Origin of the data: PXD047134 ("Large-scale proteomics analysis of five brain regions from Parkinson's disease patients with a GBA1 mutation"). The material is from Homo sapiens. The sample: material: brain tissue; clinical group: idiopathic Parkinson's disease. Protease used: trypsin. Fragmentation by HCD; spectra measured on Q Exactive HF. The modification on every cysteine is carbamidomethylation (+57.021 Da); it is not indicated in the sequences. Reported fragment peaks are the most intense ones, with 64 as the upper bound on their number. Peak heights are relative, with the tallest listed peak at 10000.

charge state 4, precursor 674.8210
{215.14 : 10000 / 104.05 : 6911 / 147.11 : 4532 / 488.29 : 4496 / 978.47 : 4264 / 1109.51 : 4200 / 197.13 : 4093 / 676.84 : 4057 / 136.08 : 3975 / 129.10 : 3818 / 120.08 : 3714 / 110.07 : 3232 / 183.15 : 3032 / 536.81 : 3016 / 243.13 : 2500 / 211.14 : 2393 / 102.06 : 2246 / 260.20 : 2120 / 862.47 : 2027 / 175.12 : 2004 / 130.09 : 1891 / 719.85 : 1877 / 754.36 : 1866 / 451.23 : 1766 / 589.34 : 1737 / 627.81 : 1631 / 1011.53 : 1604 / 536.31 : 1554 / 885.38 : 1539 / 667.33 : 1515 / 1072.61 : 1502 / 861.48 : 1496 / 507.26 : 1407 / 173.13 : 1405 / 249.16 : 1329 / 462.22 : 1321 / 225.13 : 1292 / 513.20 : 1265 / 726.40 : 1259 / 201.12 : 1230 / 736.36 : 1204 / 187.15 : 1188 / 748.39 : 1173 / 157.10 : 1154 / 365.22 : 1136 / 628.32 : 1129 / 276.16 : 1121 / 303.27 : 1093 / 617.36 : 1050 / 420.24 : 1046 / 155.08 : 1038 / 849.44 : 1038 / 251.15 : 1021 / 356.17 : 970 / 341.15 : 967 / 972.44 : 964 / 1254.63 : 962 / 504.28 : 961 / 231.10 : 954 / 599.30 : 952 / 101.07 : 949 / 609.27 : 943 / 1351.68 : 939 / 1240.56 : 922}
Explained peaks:
147.11 y1
260.20 y2
488.29 y4
589.34 y5
726.40 y6
420.24 y7 2+
1011.53 y9
599.30 y11 2+
1254.63 y12
627.81 y12 2+
1351.68 y13
451.23 y13 3+
719.85 y14 2+
243.13 b2
754.36 b7
129.10 y1-H2O
130.09 y1-NH3
667.33 y13-H2O 2+
225.13 b2-H2O
356.17 b3-H2O
736.36 b7-H2O
849.44 b8-H2O
978.47 b9-H2O
1109.51 b10-H2O
1240.56 b11-H2O
102.06 a1
215.14 a2
155.08 int(PG)
157.10 int(GV)
251.15 int(HL)
341.15 int(PGGE)
104.05 imm(M)
110.07 imm(H)
Best candidate: ELMSGVHLEMMSPGGEGDLHTPMLK
How sure: very high, 99%
Chemical formula: C114H186N30O37S4; Monoisotopic mass: 2695.2478 Da; Precursor error: +2.6 ppm; Backbone bonds with an ion: 13 of 24; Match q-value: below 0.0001; Protein match: Protein FAM171A1 (FAM171A1, Q5VUB5); Residues: 392-416; Taxon: Homo sapiens; Measured neutral mass: 2695.255 Da